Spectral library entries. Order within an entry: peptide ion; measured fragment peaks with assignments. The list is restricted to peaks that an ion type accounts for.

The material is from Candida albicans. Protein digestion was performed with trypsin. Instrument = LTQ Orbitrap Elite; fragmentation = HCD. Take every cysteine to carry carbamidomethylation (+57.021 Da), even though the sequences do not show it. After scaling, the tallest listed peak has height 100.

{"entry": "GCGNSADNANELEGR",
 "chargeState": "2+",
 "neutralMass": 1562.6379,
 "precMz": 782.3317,
 "mzs": [102.056, 133.044, 175.120, 190.066, 218.061, 232.142, 361.186, 372.180, 474.270, 603.315, 717.357, 788.393, 902.439, 1000.448, 1017.465, 1088.503, 1175.536, 1289.586, 1329.574, 1346.599],
 "intensities": [18, 16, 45, 22, 60, 100, 53, 20, 52, 34, 70, 56, 68, 15, 100, 76, 70, 19, 21, 39],
 "label": ["E immonium", "C(cam) immonium", "y1", "a2", "b2", "y2", "y3", "internal ELE", "y4", "y5", "y6", "y7", "y8", "y9-NH3", "y9", "y10", "y11", "y12", "y13-NH3", "y13"]}
Estimated confidence: 99%

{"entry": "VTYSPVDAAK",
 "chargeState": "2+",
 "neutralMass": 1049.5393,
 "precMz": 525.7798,
 "mzs": [129.103, 130.087, 136.076, 147.113, 169.135, 173.130, 183.114, 197.130, 201.125, 223.109, 237.125, 251.104, 265.120, 289.189, 300.673, 312.157, 346.178, 383.195, 399.189, 404.217, 454.234, 600.338, 687.371, 850.435, 951.481],
 "intensities": [25, 10, 100, 16, 11, 69, 13, 14, 36, 12, 27, 9, 9, 19, 12, 26, 8, 16, 8, 23, 9, 58, 45, 41, 15],
 "label": ["y1-H2O", "y1-NH3", "Y immonium", "y1", "internal PV-CO", "a2", "b2-H2O", "internal PV", "b2", "internal YS-CO", "internal TY-CO", "internal YS", "internal TY", "y3", "y6²⁺", "internal PVD", "b3-H2O", "internal PVDA", "internal SPVD", "y4", "internal PVDAA", "y6", "y7", "y8", "y9"]}
Estimated confidence: 99%

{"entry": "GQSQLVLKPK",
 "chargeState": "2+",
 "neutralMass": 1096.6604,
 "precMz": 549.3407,
 "mzs": [101.072, 129.103, 130.087, 147.114, 158.093, 169.062, 186.088, 213.160, 216.099, 226.156, 242.188, 244.167, 255.110, 256.093, 273.120, 329.184, 372.263, 428.254, 485.347, 584.416, 697.499, 825.556, 912.593],
 "intensities": [17, 100, 24, 39, 30, 44, 83, 13, 38, 19, 21, 81, 9, 9, 17, 28, 29, 18, 21, 24, 26, 9, 29],
 "label": ["Q immonium", "y1-H2O", "y1-NH3", "y1", "a2", "b2-NH3", "b2", "internal LV", "internal QS", "y2-H2O", "internal LK", "y2", "b3-H2O", "b3-NH3", "b3", "internal SQL", "y3", "internal SQLV", "y4", "y5", "y6", "y7", "y8"]}
Estimated confidence: 99%